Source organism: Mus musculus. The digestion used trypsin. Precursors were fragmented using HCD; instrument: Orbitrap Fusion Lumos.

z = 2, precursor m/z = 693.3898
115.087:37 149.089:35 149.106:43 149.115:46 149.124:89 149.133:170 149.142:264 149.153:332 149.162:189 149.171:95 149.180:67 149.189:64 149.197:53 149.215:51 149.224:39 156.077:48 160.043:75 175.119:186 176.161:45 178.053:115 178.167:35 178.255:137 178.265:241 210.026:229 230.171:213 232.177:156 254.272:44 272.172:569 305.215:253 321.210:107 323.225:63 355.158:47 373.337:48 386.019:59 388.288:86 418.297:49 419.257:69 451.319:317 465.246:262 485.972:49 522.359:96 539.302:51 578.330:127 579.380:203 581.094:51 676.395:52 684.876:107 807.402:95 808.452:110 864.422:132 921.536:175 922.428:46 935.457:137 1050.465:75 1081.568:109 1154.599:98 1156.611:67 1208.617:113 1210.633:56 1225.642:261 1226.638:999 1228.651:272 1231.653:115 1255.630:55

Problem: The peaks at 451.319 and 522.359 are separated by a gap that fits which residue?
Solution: A residue mass of 71.037, that of alanine (A), matches the observed gap of 71.040.

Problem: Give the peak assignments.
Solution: y1+ = 451.32, b1+ = 465.25, tag ion = 305.22, y3+ = 579.38, y6+ = 921.54, b6+ = 935.46, b5+ = 864.42, b2+ = 578.33, y5+ = 808.45, precursor-NH3++ = 684.88, y2+ = 522.36, b4+ = 807.40, y4-NH3+ = 676.40

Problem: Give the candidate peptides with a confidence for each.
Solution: [TMTpro]-C[Carbamidomethyl]LDNGAK[TMTpro]
Conf.: fairly high, 95%